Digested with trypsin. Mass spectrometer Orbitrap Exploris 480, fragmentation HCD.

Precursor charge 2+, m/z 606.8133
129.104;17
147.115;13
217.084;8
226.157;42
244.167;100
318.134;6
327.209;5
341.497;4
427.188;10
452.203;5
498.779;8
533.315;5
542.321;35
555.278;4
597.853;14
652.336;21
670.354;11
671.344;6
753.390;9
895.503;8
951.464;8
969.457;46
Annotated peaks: 147.115: y(1)+, 244.167: y(2)+, 670.354: y(6)+, 895.503: y(8)+, 498.779: y(9)++, 217.084: b(2)+, 318.134: b(3)+, 969.457: b(9)+, 129.104: y(1)-H2O+, 226.157: y(2)-H2O+, 555.278: y(5)-H2O+, 652.336: y(6)-H2O+, 951.464: b(9)-H2O+, 327.209: int TPK, 427.188: int PVDD
ID: TDTPKPVDDPK
Confidence in the match: 0.99
PTMs: none
Elemental formula: C52H85N13O20
Precursor error: +7.1 ppm
Explained intensity: 80%
Measured neutral mass: 1211.612 Da